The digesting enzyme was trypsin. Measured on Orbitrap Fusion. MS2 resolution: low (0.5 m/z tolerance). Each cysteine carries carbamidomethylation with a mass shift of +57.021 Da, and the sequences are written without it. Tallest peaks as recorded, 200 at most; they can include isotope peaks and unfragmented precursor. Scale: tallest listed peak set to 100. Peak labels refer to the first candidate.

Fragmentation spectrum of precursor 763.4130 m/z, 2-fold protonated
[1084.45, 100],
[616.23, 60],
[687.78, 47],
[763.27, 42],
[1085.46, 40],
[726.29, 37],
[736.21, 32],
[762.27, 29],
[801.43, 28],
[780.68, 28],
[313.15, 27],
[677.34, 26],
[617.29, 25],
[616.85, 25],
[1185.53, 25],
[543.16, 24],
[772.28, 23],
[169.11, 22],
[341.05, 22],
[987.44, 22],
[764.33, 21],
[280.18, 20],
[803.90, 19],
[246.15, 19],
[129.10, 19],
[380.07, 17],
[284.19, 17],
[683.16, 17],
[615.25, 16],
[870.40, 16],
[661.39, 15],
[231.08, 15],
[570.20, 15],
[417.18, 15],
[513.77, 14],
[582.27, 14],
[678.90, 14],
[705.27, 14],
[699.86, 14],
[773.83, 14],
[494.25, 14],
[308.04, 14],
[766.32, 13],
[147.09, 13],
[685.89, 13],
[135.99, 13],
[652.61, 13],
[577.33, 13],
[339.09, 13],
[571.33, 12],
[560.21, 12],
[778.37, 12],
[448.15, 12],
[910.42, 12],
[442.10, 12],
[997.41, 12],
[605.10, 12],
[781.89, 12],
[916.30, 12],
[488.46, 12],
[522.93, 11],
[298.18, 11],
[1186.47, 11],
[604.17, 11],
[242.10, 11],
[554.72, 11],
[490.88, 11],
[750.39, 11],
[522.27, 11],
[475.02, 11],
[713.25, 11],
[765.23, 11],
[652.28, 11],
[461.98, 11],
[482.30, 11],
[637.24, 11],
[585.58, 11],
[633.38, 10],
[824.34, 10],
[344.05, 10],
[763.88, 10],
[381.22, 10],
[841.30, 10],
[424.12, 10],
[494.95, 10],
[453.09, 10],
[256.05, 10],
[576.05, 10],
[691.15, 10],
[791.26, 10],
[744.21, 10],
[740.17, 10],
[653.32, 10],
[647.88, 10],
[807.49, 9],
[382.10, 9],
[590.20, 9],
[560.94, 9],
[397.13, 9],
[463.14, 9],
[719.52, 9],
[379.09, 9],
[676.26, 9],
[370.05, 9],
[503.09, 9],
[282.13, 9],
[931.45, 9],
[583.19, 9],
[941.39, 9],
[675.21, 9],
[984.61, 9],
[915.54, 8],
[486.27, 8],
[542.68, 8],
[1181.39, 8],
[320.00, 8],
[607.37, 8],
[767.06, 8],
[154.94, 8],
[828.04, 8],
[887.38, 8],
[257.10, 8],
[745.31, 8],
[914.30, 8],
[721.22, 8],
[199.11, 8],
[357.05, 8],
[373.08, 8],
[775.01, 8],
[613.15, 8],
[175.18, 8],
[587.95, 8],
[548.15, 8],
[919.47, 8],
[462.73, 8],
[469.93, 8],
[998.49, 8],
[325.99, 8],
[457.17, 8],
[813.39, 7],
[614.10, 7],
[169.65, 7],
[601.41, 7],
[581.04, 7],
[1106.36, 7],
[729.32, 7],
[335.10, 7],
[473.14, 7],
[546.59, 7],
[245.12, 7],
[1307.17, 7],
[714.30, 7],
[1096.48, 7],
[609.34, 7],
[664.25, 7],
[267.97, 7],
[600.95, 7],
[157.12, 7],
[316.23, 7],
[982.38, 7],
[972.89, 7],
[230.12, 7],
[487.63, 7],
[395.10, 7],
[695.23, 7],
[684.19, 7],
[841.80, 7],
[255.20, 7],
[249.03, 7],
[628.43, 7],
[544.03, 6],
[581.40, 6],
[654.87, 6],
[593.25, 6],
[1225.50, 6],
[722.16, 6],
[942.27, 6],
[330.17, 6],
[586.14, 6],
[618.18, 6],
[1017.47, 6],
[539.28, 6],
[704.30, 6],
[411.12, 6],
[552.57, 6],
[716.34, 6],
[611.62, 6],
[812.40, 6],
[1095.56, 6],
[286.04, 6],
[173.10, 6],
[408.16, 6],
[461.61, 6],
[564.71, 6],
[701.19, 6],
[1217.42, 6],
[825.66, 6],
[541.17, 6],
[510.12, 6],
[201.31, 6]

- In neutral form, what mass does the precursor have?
  1524.811 Da, calculated as (m/z − 1.00728) × 2.

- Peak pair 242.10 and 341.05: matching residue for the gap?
  Gap of 98.95 observed, consistent with residue mass 99.07 for valine (V).

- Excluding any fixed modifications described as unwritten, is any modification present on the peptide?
  No, none.

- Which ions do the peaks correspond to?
  - 147.09: y1
- 335.10: y3
- 448.15: y4
- 616.23: y6
- 801.43: y8
- 987.44: y9
- 1084.45: y10
- 1185.53: y11
- 593.25: y11^2
- 242.10: b3
- 341.05: b4
- 442.10: b5
- 539.28: b6
- 910.42: b9
- 424.12: b5-18
- 1085.46: y10 M+1
- 1186.47: y11 M+1

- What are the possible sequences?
  SGPVTPWGKPALGMK
P(correct): 99%